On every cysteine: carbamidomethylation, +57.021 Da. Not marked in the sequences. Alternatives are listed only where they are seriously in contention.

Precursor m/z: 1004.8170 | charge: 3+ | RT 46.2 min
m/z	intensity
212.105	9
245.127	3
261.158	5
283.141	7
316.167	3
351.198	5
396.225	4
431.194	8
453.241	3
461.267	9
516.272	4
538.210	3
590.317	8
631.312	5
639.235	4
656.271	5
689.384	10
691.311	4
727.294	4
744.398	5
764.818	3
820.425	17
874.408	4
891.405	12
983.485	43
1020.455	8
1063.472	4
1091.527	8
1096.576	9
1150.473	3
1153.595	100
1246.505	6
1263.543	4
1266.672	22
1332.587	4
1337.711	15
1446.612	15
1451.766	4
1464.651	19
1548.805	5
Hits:
* LSPFADLM(+15.99)EAGDSNPNALGLYMVESLNK | 0.99
Elemental formula: C131H206N32O45S2; Calculated mass: 3011.4256 Da; Explained intensity: 86%; Cleavages seen: 18 of 27; Protein match: 12-oxophytodienoate reductase 2-like (E6C27_scaffold485G00730, A0A5A7VPK0); Order not fixed by the main ion series: L1-A5, M8-E9, G11-D12, S13-N14, S25-L26, N27-K28
Explained peaks: 212.11: internal-NP | 245.13: internal-PF | 261.16: y2+ | 283.14: internal-PNA | 316.17: internal-PFA | 396.23: internal-PNAL | 431.19: internal-PFAD | 461.27: y4+ | 516.27: b5+ | 590.32: y5+ | 631.31: b6+ | 689.38: y6+ | 691.31: internal-PFADLM(+15.99) | 744.40: b7+ | 820.43: y7+ | 983.49: y8+ | 1020.46: b9+ | 1091.53: b10+ | 1096.58: y9+ | 1153.60: y10+ | 1263.54: b12+ | 1266.67: y11+ | 1332.59: b13-H2O+ | 1337.71: y12+ | 1446.61: b14-H2O+ | 1451.77: y13+ | 1464.65: b14+ | 1548.81: y14+

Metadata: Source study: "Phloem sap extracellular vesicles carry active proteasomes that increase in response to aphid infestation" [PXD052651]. Derived from Cucumis melo var. momordica. The sample: material: phloem sap extracellular vesicles. Digest: trypsin. Source instrument: TripleTOF 5600.